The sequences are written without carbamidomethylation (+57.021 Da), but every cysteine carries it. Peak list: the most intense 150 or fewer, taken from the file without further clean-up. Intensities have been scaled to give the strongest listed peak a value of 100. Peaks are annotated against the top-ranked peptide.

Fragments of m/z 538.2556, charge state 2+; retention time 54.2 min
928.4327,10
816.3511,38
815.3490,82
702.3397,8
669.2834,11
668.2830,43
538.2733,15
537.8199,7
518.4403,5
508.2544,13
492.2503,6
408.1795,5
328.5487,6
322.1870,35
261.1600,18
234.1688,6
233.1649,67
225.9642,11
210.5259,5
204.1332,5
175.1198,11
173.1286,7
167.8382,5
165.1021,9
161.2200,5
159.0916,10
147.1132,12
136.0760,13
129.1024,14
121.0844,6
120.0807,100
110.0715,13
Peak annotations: y1 = 175.1198, y2 = 322.1870, y4 = 508.2544, y5 = 668.2830, y6 = 815.3490, y6²⁺ = 408.1795, y7 = 928.4327, b2 = 261.1600, a2 = 233.1649, immonium F = 120.0807, immonium F iso1 = 121.0844, a2 iso1 = 234.1688, y5 iso1 = 669.2834, y6 iso1 = 816.3511
Candidates, best first:
#1 FLFCADFR, tentative, 50%
#2 FIFCADFR, tentative, 50%
Measured neutral mass: 1074.497 Da

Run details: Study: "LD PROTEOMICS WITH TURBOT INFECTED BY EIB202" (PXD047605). The biological material was derived from Scophthalmus maximus. Conditions of this sample: material: liver lipid droplets; time: 48 hours post-injection; treatment: PBS injection (control). Digestion was done with trypsin. Instrument: Q Exactive HF, HCD.